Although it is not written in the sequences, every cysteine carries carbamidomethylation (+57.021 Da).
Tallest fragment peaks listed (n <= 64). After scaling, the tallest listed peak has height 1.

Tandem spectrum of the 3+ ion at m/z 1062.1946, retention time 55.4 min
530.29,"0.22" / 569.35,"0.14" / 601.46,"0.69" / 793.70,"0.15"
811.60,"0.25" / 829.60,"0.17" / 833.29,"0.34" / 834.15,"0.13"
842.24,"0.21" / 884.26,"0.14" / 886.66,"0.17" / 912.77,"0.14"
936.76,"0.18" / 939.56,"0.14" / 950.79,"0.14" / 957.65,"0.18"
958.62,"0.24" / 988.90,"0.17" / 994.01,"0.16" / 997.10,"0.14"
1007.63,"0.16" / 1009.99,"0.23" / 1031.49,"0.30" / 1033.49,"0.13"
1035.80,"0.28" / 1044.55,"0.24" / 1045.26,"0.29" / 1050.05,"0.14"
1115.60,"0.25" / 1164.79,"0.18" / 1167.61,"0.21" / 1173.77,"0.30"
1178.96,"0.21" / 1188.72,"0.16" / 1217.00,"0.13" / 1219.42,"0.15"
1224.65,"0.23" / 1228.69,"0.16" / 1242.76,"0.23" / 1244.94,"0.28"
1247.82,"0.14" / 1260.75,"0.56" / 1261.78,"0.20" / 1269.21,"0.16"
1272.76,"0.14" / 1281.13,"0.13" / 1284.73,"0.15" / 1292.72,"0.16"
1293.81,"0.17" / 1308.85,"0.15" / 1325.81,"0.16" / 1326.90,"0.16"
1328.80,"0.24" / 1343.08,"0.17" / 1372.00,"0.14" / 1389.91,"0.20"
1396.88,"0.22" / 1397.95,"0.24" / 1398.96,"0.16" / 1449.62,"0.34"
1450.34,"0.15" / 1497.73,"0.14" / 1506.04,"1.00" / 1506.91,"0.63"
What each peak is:
m/z 530.29: y4
m/z 569.35: b5
m/z 601.46: y5
m/z 811.60: b7 or y7-H2O
m/z 829.60: y7
m/z 833.29: b15-H2O^2+
m/z 842.24: b15^2+
m/z 939.56: b8
m/z 957.65: y8
m/z 1167.61: b10
m/z 1173.77: y10
m/z 1178.96: b21^2+ or y21-H2O^2+
m/z 1242.76: y11-H2O or y22-H2O^2+
m/z 1260.75: y11
m/z 1261.78: y11 13C
m/z 1292.72: b23^2+
m/z 1308.85: y23^2+
m/z 1389.91: y12
m/z 1396.88: b12
m/z 1397.95: b12 13C
m/z 1449.62: b26^2+
m/z 1506.04: b27^2+
ID: LLQDVNQQLDQTANTLESTDQDIANQIR
Estimated probability: 90%
Modifications: none
Formula: C131H218N40O52
Calculated monoisotopic mass: 3183.5644 Da
Mass error: -0.8 ppm
Explained intensity: 45%
Backbone bonds with an ion: 14 of 27
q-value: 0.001
Taxon: Bacillus subtilis

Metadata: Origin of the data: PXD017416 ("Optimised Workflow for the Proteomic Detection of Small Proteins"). The sample under study is from Bacillus subtilis subsp. subtilis str. 168. The peptides come from proteins digested with trypsin. Precursor fragmentation: CID. Fragment masses are of low resolution, good to about 0.5 m/z.